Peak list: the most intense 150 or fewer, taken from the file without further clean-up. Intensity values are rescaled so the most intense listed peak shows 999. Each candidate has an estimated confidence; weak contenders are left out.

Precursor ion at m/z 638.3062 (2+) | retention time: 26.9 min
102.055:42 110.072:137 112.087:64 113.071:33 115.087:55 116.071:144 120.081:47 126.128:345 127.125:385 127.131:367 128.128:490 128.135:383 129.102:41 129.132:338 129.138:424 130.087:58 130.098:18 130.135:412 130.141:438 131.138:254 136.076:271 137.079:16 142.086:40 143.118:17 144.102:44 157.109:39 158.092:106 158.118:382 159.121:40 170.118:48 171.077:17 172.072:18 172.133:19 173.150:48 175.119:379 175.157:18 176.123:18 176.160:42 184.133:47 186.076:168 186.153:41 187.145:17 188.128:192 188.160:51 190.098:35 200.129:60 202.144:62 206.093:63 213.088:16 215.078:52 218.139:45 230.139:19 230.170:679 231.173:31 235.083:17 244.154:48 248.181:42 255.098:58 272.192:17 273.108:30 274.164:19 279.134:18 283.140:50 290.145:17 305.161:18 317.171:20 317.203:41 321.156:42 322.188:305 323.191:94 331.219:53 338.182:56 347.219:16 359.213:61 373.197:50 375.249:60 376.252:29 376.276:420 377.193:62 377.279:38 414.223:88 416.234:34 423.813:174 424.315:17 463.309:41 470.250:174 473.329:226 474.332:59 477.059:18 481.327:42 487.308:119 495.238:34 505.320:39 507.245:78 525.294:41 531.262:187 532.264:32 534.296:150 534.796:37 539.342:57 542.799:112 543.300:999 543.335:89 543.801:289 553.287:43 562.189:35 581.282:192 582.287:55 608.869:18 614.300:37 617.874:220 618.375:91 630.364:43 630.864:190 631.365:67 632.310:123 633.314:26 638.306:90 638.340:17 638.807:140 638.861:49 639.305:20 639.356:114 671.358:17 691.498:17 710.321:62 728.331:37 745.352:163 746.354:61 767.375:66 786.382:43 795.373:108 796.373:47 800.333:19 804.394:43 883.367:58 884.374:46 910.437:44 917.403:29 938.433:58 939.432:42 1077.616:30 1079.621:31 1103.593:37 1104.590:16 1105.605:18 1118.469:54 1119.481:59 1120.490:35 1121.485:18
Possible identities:
1. [TMT6plex]-EGDTYE[Methyl]YR - high, 90%
Modified residues: a TMT 6/10/11-plex tag on the N-terminus and methylation on E6
Chemical formula: C53[13C]4H83N12[15N]O20
Theoretical neutral mass: 1274.5982 Da
Precursor mass error: -0.3 ppm
Intensity explained: 46%
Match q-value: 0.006
From protein: Titin (Ttn, A2ASS6)
Organism: Mus musculus
Neutral mass: 1274.598 Da
Stretches of unproven order: none
What each peak is: tag ion 230.170; reporter 128.128; reporter 130.141; reporter 129.138; reporter 130.135; reporter 127.125; reporter 128.135; y1+ 175.119; reporter 127.131; reporter 126.128; reporter 129.132; immonium Y 136.076; reporter 131.138; b3+ 531.262; y5+ 745.352; precursor++ isotope 638.807; b4+ 632.310; b5+ 795.373; y1-NH3+ 158.092; precursor++ 638.306; a5+ 767.375; immonium R-NH3 112.087; b1+ 359.213; y5+ isotope 746.354; b6+ 938.433; y2+ 338.182; a1+ 331.219; b5+ isotope 796.373; a6+ 910.437; immonium E 102.055; y2-NH3+ 321.156; b6+ isotope 939.432; y1-H2O+ 157.109; b4-H2O+ 614.300; y5-NH3+ 728.331; b2+ 416.234; b3+ isotope 532.264; tag ion isotope 231.173; y7+ 917.403; b4+ isotope 633.314; precursor++ 2nd isotope 639.305; y1+ isotope 176.123; immonium Y isotope 137.079

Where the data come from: The sample was obtained from Mus musculus. The sample: strain: C57BL/6 background; material: tibialis anterior muscle; health: mixed: healthy and Duchenne muscular dystrophy models; time: 16 weeks of age; multiplexed genotypes: wild type, mdx, mdx52 (3 mice each); fraction: IEF fraction 30. The sample was digested using trypsin. Instrument and fragmentation method: Q Exactive, HCD.